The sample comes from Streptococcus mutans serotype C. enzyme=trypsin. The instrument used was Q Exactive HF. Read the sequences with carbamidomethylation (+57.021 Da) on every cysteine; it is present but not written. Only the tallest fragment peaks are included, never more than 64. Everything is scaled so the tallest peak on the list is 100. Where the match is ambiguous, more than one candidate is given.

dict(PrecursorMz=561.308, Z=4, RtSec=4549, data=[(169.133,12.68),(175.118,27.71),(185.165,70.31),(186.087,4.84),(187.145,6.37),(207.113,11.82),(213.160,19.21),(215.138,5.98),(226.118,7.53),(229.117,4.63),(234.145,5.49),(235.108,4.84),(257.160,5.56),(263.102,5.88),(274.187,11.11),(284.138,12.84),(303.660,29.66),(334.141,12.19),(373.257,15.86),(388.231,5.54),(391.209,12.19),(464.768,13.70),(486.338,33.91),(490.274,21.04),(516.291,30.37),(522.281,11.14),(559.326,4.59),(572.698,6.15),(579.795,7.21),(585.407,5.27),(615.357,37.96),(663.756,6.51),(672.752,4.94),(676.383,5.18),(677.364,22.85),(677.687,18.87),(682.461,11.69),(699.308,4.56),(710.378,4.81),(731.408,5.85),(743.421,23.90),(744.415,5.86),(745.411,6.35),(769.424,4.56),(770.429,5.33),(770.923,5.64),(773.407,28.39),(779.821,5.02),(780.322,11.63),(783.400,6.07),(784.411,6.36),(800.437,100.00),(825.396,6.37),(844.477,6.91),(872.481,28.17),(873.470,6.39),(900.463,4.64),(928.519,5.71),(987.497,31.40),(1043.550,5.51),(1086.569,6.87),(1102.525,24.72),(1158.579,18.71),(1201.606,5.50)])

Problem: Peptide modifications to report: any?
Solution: No, there is none to report.

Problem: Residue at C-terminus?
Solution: R = arginine.

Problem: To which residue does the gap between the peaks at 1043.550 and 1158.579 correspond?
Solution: Taking the difference yields 115.029, in agreement with aspartate (D), residue mass 115.027.

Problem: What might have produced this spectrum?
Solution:
1. IVSFRVPWVDDKGQVQVNR	secure, 98%

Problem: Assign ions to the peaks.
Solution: y1 175.118; a2 185.165; int(GQ) 186.087; int(SF-CO) 207.113; b2 213.160; int(SF) 235.108; int(PW) 284.138; y3 388.231; int(SFR) 391.209; y8++ 464.768; int(VSFR) 490.274; y4 516.291; y9++ 522.281; y10++ 579.795; y5 615.357; y17+++ 677.364; y18+++ 710.378; y6 743.421; y7-NH3 783.400; y7 800.437; y8 928.519; y9 1043.550; y10 1158.579